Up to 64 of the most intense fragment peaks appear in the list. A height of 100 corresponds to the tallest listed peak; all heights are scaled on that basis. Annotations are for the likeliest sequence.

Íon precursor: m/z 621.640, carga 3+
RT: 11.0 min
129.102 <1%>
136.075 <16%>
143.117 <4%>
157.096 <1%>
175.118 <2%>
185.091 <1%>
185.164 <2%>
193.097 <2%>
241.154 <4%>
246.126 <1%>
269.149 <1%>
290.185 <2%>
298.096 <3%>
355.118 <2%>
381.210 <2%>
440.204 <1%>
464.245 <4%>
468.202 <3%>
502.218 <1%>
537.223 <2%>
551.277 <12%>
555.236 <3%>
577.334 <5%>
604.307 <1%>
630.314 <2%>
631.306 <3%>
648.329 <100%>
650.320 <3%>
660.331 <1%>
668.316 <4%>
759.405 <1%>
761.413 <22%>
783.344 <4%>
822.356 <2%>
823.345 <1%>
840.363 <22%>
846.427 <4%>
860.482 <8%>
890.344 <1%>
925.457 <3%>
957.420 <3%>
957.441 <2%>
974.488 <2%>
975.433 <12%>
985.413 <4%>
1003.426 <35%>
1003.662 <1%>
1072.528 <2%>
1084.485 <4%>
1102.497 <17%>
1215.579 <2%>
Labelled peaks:
Imm-Y 136.075
internal PS-CO 157.096
y1 175.118
internal PS 185.091
b2 298.096
b3 355.118
y7++ 381.210
a4 440.204
y4 464.245
b4 468.202
b9++ 502.218
b5-H2O 537.223
y5 551.277
b5 555.236
y6-H2O 630.314
y6-NH3 631.306
y6 648.329
b6 668.316
y7 761.413
b7 783.344
b8-H2O 822.356
b8 840.363
y8 860.482
a9 975.433
b9-H2O 985.413
b9 1003.426
b10-H2O 1084.485
b10 1102.497
b11 1215.579
Leading candidate: C[Carbamidomethyl]HGLSIDGYVLPSSTTR
Chance of being right: 99%
Mods: carbamidomethylation on C1
Formula: C79H127N23O27S
Calculated mass: 1861.8992 Da
Explained intensity: 86%
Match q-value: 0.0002
Precursor neutral mass: 1861.898 Da
Stretches of unproven order: C1-H2, S14-T16

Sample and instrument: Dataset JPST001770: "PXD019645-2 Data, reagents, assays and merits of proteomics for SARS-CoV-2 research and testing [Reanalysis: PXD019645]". The proteins had been digested by trypsin. Instrument: Orbitrap Fusion Lumos.